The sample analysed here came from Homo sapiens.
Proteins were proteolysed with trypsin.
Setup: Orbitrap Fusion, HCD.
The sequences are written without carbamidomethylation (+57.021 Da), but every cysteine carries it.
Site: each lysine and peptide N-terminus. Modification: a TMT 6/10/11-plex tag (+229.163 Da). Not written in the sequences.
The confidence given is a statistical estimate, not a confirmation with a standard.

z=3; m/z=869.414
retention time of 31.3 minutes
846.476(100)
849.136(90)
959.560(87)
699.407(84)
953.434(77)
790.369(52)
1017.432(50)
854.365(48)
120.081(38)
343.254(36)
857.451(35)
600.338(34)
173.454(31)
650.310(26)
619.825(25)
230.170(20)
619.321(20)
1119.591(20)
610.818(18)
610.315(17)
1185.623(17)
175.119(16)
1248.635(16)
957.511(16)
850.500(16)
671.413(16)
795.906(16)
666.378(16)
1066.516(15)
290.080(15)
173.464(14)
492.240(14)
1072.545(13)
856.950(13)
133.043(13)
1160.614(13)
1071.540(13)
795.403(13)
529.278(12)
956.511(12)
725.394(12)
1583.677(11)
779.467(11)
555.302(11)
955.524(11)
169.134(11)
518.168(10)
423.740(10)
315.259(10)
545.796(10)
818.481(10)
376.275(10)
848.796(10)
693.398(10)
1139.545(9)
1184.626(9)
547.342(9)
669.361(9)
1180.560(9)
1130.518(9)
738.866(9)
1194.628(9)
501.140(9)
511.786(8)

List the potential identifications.
LPCVFICENNLYGM[Oxidation]GTSTER (0.99)

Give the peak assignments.
y1	175.119
y4	492.240
y6	650.310
y8	854.365
y9	1017.432
y10	1130.518
b1	343.254
b3	600.338
b4	699.407
b5	846.476
b6	959.560
b7	1119.591
b8	1248.635
y8-CH4SO	790.369
y9-CH4SO	953.434
y10-CH4SO	1066.516
y11-CH4SO	1180.560
y14-CH4SO	1583.677
a1	315.259
a4	671.413
a5	818.481
internal-CE	290.080
internal-CENN	518.168
immonium F	120.081
immonium C(cam)	133.043
intact tag	230.170

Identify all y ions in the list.
y1, y4, y6, y8, y9 and y10.

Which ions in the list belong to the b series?
b1, b3, b4, b5, b6, b7 and b8.

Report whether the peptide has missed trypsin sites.
None were missed.

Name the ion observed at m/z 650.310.
Ion y6 is the peak at m/z 650.310: the last 6 residues (GTSTER), charge 1+.